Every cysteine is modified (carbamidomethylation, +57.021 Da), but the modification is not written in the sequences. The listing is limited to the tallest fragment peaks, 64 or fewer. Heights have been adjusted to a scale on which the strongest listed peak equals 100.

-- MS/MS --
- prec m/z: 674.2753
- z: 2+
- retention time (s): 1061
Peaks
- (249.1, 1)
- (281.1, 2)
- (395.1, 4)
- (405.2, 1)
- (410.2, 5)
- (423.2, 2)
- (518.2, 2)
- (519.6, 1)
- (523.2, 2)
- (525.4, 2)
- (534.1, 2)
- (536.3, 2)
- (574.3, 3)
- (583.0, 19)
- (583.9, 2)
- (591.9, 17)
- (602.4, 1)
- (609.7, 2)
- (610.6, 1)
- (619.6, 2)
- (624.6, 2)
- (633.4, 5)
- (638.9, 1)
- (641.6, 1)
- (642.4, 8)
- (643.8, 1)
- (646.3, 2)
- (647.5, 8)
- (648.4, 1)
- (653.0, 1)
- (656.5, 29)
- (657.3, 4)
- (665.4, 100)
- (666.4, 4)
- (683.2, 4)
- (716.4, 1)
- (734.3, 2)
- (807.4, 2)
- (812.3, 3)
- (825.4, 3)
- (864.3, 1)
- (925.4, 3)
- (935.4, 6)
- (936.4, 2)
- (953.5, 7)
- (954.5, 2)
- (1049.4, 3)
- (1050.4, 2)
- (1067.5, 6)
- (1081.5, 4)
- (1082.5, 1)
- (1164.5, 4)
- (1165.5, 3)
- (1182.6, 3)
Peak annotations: y2 (281.1), y3 (395.1), b4-H2O (518.2), y5 (523.2), b4 (536.3), b10-H2O^2 (583.0), b10^2 (591.9), b5-H2O (647.5), y6 (683.2), b6-H2O (807.4), y7 (812.3), b6 (825.4), y8 (925.4), b8-H2O (935.4), b8 (953.5), b8+i (954.5), b9-H2O (1049.4), b9 (1067.5), y9 (1081.5), y9+i (1082.5), b10-H2O (1164.5), b10 (1182.6)
Match: EHRLECGANDM[+15.9949], 99%
PTMs: oxidation on M11 | Calculated monoisotopic mass: 1346.5343 Da | Error: +1.3 ppm | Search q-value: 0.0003 | Protein: Uromodulin (UMOD, P07911) | Location: 330-340 | Species: Homo sapiens | Specificity: one end was not made by the enzyme

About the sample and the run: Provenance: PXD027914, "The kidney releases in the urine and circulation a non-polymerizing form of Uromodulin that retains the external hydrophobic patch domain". Species sampled: Homo sapiens. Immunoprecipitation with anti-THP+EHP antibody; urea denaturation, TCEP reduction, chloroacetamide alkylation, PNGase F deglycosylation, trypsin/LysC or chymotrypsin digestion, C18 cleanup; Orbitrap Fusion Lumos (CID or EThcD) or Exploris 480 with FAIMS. Proteolysis: chymotrypsin. Fragmentation by CID. MS2 resolution: low (0.5 m/z tolerance).